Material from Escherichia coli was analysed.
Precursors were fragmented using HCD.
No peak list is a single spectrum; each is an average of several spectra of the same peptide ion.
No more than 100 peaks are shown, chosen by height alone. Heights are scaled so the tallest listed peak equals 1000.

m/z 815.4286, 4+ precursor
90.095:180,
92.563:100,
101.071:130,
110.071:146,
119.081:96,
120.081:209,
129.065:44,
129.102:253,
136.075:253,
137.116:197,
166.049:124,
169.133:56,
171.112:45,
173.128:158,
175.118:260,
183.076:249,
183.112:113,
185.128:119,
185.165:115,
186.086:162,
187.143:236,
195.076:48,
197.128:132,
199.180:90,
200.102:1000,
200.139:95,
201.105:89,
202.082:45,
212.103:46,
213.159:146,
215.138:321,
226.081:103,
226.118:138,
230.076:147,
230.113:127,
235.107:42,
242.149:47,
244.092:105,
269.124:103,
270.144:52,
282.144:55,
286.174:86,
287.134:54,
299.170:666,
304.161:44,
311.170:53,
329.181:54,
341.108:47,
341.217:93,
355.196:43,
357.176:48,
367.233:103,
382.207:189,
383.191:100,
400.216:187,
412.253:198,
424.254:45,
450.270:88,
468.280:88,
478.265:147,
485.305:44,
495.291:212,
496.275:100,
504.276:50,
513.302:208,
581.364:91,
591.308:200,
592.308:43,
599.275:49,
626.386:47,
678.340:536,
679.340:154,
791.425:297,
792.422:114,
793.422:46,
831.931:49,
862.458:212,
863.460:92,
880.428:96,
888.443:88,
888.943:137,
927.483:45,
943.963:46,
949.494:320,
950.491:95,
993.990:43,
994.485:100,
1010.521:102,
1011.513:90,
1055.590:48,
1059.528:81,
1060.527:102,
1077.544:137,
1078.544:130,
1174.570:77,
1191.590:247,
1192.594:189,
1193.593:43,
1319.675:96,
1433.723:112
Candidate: AQVINTNSLSLITQN(+0.98)NINKNQSALSSSIER
ID confidence: uncertain
Other possibilities: AQVINTNSLSLITQNN(+0.98)INKNQSALSSSIER (outside chance); AQVINTNSLSLITQNNIN(+0.98)KNQSALSSSIER (outside chance)
Too few site-determining ions to place the modification firmly.
Protein's organism: Escherichia coli
Fragment annotation under the best match: 175.118 = y1 | 304.161 = y2 | 504.276 = y4 | 591.308 = y5 | 678.340 = y6 | 791.425 = y7 | 862.458 = y8 | 949.494 = y9 | 1077.544 = y10 | 1191.590 = y11 | 1319.675 = y12 | 1433.723 = y13 | 888.443 = y16(2+) | 200.102 = b2 | 299.170 = b3 | 412.253 = b4 | 287.134 = y2-17 | 400.216 = y3-17 | 1060.527 = y10-17 | 1174.570 = y11-17 | 943.963 = y17-17(2+) | 993.990 = y18-18(2+) | 994.485 = y18-17(2+) | 183.076 = b2-17 | 282.144 = b3-17 | 1010.521 = b10-18 | 185.128 = AL internal | 185.165 = VI-28 internal | 187.143 = IT-28 internal | 197.128 = IT-18 internal | 202.082 = NS internal | 212.103 = TQ-18 internal | 213.159 = VI internal | 215.138 = IT internal | 230.076 = N(+0.98)N internal | 230.113 = TQ internal | 244.092 = QN(+0.98) internal | 311.170 = INT-18 internal | 329.181 = INT internal | 341.217 = QVI internal | 101.071 = imm. Q | 201.105 = b2 13C | 592.308 = y5 13C | 679.340 = y6 13C | 792.422 = y7 13C | 793.422 = y7 13C2 | 863.460 = y8 13C | 888.943 = y16(2+) 13C | 950.491 = y9 13C | 1011.513 = b10-18 13C | 1078.544 = y10 13C | 1192.594 = y11 13C | 1193.593 = y11 13C2